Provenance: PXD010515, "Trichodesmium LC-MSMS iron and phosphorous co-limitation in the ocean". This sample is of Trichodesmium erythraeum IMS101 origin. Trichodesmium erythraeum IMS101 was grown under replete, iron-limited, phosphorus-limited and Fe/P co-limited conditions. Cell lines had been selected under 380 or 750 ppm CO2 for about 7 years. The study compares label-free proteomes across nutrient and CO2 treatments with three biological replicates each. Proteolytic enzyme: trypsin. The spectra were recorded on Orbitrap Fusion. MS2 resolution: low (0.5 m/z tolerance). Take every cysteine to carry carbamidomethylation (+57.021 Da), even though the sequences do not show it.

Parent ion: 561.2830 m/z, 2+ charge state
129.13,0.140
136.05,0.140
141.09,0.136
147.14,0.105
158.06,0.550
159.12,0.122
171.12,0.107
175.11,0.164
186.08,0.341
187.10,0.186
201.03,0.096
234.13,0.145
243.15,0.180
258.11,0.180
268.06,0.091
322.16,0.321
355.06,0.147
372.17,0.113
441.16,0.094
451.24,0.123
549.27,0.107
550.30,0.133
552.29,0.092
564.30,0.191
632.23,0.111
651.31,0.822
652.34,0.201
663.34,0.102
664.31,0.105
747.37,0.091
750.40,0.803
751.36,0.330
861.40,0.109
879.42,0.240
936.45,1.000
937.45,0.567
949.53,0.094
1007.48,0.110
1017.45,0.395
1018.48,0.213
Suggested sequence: NAGEVSLEFR, 0.99
Formula: C48H76N14O17
Calculated mass: 1120.5513 Da
Precursor error: +0.1 ppm
Bonds covered: 9 of 9
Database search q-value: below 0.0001
Taxon: Trichodesmium erythraeum
Ions assigned:
  175.11 y(1)
  322.16 y(2)
  451.24 y(3)
  564.30 y(4)
  651.31 y(5)
  750.40 y(6)
  879.42 y(7)
  936.45 y(8)
  1007.48 y(9)
  186.08 b(2)
  243.15 b(3)
  372.17 b(4)
  861.40 y(7)-H2O
  355.06 b(4)-NH3
  158.06 a(2)
  552.29 p-H2O 2+
  652.34 y(5) iso1
  751.36 y(6) iso1
  937.45 y(8) iso1